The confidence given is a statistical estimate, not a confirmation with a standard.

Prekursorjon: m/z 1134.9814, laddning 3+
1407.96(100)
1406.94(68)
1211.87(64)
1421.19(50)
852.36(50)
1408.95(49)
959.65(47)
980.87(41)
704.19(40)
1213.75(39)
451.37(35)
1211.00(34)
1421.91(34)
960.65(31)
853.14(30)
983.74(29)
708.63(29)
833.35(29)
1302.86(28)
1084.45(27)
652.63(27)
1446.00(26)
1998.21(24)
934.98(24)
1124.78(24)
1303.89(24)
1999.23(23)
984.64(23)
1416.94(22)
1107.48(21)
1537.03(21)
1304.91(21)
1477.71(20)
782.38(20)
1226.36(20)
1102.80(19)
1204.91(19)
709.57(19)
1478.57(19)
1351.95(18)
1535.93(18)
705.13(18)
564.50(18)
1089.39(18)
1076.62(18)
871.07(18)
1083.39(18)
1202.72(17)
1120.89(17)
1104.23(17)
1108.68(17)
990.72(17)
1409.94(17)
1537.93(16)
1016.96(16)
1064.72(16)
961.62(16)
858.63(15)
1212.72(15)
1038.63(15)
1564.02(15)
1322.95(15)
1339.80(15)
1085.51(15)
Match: (tmtpro)-LTPELTPFVLFTGFEPVQVQQYIK(tmtpro) - strong
Modified residues: a TMTpro tag on the N-terminus and a TMTpro tag on K24
Elemental formula: C151[13C]14H254N30[15N]4O42
Calculated monoisotopic mass: 3401.9136 Da
Intensity explained: 36%
Backbone bonds with an ion: 9 of 23
Protein match: PAX-interacting protein 1 (PAXIP1, Q6ZW49)
Order taken from the database: L1-L5, P7-V9, F11-F14, P16-V19, Q20-Y22
Fragment matches: 451.37 = y1; 564.50 = y2; 704.19 = y9++; 708.63 = b10++; 852.36 = b13-H2O++; 858.63 = b5; 934.98 = b14++; 959.65 = b6; 960.65 = b6 isotope; 983.74 = y5; 984.64 = y5 isotope; 1038.63 = b16-H2O++ or b7-H2O; 1064.72 = y6-H2O; 1211.00 = b19++; 1213.75 = y18-H2O++; 1302.86 = b9; 1303.89 = b9 isotope; 1406.94 = y9; 1535.93 = y10; 1537.03 = y10 isotope

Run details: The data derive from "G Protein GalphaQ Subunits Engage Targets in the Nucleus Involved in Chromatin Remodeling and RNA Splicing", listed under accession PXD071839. Taxon: Homo sapiens. Conditions of this sample: strain: HEK293A; material: cells; extract: streptavidin pulldown of biotinylated proteins; multiplexed conditions: Galphaq(Q209L)-TurboID, Galphaq(wild type)-TurboID, TurboID-CaaX control. Peptides were generated by digestion with trypsin. Instrument and fragmentation method: Orbitrap Fusion, CID. Fragment m/z values are accurate only to about 0.5.